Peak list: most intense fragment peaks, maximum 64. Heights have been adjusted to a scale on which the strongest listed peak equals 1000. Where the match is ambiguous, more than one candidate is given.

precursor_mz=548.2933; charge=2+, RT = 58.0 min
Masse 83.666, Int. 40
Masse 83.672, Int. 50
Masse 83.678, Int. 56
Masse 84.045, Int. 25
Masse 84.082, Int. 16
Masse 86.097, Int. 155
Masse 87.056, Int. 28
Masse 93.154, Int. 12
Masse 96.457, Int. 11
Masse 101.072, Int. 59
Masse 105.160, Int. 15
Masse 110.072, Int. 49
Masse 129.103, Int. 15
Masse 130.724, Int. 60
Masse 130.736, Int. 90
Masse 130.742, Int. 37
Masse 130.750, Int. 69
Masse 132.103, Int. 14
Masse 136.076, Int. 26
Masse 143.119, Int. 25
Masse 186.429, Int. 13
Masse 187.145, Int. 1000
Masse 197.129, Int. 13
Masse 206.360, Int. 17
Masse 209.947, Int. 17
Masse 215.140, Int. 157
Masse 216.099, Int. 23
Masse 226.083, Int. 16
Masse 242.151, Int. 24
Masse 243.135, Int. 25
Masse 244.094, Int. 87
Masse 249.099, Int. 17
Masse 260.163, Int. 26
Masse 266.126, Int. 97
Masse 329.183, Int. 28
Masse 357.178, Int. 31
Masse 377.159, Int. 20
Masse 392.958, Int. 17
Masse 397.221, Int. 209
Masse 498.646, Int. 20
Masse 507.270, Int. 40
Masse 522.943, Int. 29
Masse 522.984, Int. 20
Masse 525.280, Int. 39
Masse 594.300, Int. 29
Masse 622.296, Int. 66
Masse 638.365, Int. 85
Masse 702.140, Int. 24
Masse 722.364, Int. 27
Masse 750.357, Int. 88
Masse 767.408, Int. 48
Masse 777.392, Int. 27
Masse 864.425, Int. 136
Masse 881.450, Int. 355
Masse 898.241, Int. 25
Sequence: TLNEIQHQL (confidence 0.99)
PTMs: none
Elemental formula: C47H78N14O16
Bond coverage: 7 of 8
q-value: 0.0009
Measured neutral mass: 1094.572 Da
Residues whose order the peaks leave open: T1-L2
Peaks accounted for:
imm(E-H2O) 84.05
imm(L/I) 86.10
imm(N) 87.06
imm(Q) 101.07
imm(H) 110.07
y1 132.10
a2 187.15
b2-H2O 197.13
b2 215.14
int NE-CO 216.10
int NE-H2O 226.08
y2-H2O 242.15
y2-NH3 243.14
int NE 244.09
y2 260.16
int QH 266.13
b3 329.18
int LNE 357.18
y3 397.22
y4-H2O 507.27
y4 525.28
y5 638.37
y6 767.41
y7-NH3 864.43
y7 881.45

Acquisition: Species sampled: Homo sapiens. Recorded for this sample: material: ovarian tumor tissue; clinical group: high-grade serous ovarian carcinoma; extract: MHC class I immunoprecipitated peptides (W6/32). Digestion: none; peptides measured without protease treatment. Instrument: Q Exactive HF.